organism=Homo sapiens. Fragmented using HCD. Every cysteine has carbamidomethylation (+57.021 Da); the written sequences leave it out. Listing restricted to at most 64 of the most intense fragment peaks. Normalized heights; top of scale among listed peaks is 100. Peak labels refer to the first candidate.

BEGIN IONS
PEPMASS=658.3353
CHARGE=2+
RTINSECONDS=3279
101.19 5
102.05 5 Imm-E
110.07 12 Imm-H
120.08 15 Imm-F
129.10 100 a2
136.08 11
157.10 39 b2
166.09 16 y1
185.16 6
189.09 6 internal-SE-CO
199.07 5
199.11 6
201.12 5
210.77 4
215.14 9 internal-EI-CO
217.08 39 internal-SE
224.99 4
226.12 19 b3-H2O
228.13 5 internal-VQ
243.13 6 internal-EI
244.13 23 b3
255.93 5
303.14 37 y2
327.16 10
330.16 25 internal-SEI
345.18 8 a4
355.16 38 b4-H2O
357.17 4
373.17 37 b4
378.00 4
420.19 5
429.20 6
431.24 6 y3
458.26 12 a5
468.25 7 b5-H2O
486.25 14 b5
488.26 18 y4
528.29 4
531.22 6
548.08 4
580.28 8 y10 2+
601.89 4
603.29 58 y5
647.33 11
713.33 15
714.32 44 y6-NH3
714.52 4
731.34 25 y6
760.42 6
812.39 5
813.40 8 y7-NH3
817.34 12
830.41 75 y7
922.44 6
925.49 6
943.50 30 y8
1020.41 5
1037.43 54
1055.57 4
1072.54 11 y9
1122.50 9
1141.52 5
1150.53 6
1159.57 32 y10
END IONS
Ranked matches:
* GVSEIVQN(deam)GKHF 99%
Precursor error: -0.6 ppm | Backbone bonds with an ion: 10 of 11 | Source protein: Fatty acid-binding protein, liver (FABP1, P07148) | Measured neutral mass: 1314.656 Da | Residues the ladder does not order: G1-V2